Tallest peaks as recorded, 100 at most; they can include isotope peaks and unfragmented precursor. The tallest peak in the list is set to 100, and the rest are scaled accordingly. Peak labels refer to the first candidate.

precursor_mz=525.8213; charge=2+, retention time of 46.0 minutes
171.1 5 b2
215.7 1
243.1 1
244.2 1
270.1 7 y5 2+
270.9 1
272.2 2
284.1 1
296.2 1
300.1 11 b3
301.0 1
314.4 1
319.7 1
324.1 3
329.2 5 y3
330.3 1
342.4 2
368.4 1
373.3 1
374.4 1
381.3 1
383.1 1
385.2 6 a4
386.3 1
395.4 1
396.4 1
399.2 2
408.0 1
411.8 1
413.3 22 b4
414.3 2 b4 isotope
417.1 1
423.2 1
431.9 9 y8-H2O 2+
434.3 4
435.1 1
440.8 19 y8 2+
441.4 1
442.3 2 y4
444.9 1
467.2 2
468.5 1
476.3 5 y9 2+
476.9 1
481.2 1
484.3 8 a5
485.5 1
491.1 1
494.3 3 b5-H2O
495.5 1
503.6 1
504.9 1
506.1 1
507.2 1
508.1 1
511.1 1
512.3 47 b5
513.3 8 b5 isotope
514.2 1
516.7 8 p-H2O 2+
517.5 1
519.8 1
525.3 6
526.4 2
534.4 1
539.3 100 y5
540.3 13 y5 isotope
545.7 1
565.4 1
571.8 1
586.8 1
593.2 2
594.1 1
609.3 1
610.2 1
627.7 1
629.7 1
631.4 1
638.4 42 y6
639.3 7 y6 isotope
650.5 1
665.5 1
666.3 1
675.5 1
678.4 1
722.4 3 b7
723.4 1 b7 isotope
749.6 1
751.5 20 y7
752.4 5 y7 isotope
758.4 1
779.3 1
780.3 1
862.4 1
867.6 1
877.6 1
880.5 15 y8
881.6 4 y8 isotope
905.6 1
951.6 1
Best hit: VAEIVPLGPR
Estimated confidence: high
Elemental formula: C48H83N13O13 | Precursor mass error: +4.5 ppm | Matched intensity: 84% | Bonds covered: 7 of 9 | Protein match: ABC transporter substrate-binding protein (BAE27_04020, A0A1E7YPL4) | Species: Acidithiobacillus caldus | Order not shown by the fragments: G8-R10

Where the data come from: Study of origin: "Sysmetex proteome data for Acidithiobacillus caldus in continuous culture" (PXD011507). The origin of the sample is Acidithiobacillus caldus. Conditions of this sample: strain: DSM 8584; genome: GCF_000175575.2; setting: axenic continuous culture, 38 °C; medium: Mackintosh basal salt medium with 5 mM potassium tetrathionate, pH 2.0. The digesting enzyme was trypsin. The spectra come from LTQ Orbitrap Elite, and fragmentation was by CID. The fragment scans are low resolution (about ±0.5 m/z).